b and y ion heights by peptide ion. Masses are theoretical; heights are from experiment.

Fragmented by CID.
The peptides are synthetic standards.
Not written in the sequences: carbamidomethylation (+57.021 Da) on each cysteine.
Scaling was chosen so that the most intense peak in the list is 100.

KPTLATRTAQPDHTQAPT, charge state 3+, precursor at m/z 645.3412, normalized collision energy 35
217.118	12	y2
226.155	3	b2
256.166	1	b5²⁺
288.155	3	y3
327.203	1	b3
385.177	1	y7²⁺
416.214	1	y4
433.704	1	y8²⁺
435.264	1	b8²⁺
440.287	1	b4
470.782	1	b9²⁺
497.733	2	y9²⁺
511.324	1	b5
517.262	1	y5
533.252	1	y10²⁺
534.812	9	b10²⁺
583.338	1	b11²⁺
583.775	1	y11²⁺
654.321	1	y6
709.381	5	b13²⁺
712.350	1	y13²⁺
747.868	3	y14²⁺
759.905	10	b14²⁺
768.473	1	b7
769.348	1	y7
804.410	3	y15²⁺
823.934	27	b15²⁺
854.934	8	y16²⁺
859.453	100	b16²⁺
866.400	3	y8
869.520	1	b8
903.461	27	y17²⁺
907.979	5	b17²⁺
940.557	2	b9
994.459	1	y9
1065.496	1	y10
1068.616	2	b10
1165.669	1	b11
1166.544	1	y11
1280.696	1	b12
1322.645	1	y12
1417.755	1	b13
1494.729	1	y14

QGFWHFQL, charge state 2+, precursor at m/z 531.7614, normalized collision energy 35
186.087	4	b2
260.160	14	y2
328.651	1	b5²⁺
333.156	16	b3
402.185	35	b6²⁺
407.229	31	y3
439.221	16	y6²⁺
466.214	100	b7²⁺
467.732	5	y7²⁺
519.235	5	b4
544.288	30	y4
656.294	16	b5
730.367	35	y5
803.362	44	b6
877.436	15	y6
931.421	7	b7
934.457	7	y7

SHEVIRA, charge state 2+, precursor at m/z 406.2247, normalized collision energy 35
225.098	60	b2
227.108	1	b4²⁺
246.156	3	y2
283.650	1	b5²⁺
294.179	1	y5²⁺
354.141	20	b3
359.240	11	y3
361.701	18	b6²⁺
362.709	28	y6²⁺
453.209	5	b4
458.309	30	y4
566.293	3	b5
587.351	100	y5
722.394	1	b6
724.410	1	y6